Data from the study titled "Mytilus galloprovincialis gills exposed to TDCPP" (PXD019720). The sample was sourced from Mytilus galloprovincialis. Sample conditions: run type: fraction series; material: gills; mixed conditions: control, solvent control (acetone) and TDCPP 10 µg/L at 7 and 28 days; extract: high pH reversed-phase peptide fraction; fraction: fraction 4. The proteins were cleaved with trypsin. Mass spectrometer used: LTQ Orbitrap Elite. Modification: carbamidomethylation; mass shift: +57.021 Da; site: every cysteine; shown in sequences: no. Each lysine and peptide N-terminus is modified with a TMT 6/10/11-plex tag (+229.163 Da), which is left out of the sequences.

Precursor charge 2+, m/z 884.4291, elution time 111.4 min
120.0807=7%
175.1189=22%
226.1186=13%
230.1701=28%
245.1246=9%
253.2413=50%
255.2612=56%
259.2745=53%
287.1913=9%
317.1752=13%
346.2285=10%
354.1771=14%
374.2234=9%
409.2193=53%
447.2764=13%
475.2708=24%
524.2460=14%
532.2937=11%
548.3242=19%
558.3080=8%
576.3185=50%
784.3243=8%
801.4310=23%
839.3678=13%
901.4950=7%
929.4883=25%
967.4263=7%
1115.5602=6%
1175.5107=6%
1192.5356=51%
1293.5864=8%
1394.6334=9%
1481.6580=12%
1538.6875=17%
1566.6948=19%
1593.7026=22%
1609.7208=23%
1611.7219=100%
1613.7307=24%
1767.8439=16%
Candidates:
* GSTTPQQWEDFSR, 99%
Mods: only the fixed ones
Elemental formula: C74[13C]4H115N20[15N]O26
Calculated mass: 1766.8427 Da
Mass error: +0.6 ppm
Cleavages seen: 10 of 12
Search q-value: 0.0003
Protein match: Tektin (MGAL_10B039022, A0A8B6CY60)
Taxon: Mytilus galloprovincialis
Observed mass: 1766.844 Da
Residues whose order the peaks leave open: P5-Q6, F11-S12
Peak labels: y3 = 409.22; y9 = 1192.54; b4 = 576.32; intact tag = 230.17; b7 = 929.49; b3 = 475.27; b6 = 801.43; y1 = 175.12; a4 = 548.32; parent = 1767.84; internal-PQQ = 354.18; y4 = 524.25; a3 = 447.28; y6 = 839.37; internal-PQ = 226.12; y12 = 1481.66; a2 = 346.23; y11 = 1394.63; b2 = 374.22; y2-NH3 = 245.12; b1 = 287.19; internal-PQQWED = 784.32; y10 = 1293.59; b4-H2O = 558.31; y7 = 967.43; imm(F) = 120.08; a7 = 901.50; b8 = 1115.56; y9-NH3 = 1175.51